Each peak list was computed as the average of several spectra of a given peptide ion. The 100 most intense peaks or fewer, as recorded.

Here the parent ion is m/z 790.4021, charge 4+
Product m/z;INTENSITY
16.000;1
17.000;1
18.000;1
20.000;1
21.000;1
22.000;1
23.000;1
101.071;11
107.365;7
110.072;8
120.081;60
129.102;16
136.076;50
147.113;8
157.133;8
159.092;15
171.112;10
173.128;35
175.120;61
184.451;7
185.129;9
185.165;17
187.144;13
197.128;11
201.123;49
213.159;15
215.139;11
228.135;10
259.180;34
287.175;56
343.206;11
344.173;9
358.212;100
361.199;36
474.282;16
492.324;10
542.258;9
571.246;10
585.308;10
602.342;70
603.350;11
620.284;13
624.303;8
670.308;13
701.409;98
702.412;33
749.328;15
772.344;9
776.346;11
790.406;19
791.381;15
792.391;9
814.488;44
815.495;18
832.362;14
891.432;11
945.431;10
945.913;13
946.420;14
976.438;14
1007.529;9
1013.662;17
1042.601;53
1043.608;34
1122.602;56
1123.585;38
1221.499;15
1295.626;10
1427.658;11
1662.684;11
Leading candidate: VENNNVSGQNHDPEQIDLIDLLVQLWR
Estimated probability: 90%
Modified residues: none
Formula: C137H216N40O46
Calculated monoisotopic mass: 3157.5792 Da
Intensity explained: 45%
Bonds covered: 11 of 26
Source protein: Chain length determinant protein (wzzB, P76372)
Protein's organism: Escherichia coli
Order not fixed by the main ion series: V1-N5, S7-Q15, I16-D17, D20-L21
Ion assignments:
101.071 → Imm-Q
110.072 → Imm-H
159.092 → Imm-W
175.120 → y1
201.123 → a2
344.173 → y2-17
361.199 → y2
474.282 → y3
571.246 → b5
585.308 → y4-17
602.342 → y4
603.350 → y4 isotope
670.308 → b6
701.409 → y5
702.412 → y5 isotope
790.406 → precursor^4
814.488 → y6
815.495 → y6 isotope
945.913 → b17^2
946.420 → b17^2 isotope
1042.601 → y8
1043.608 → y8 isotope
1662.684 → b15

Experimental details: The sample was sourced from Escherichia coli. Fragmented using HCD.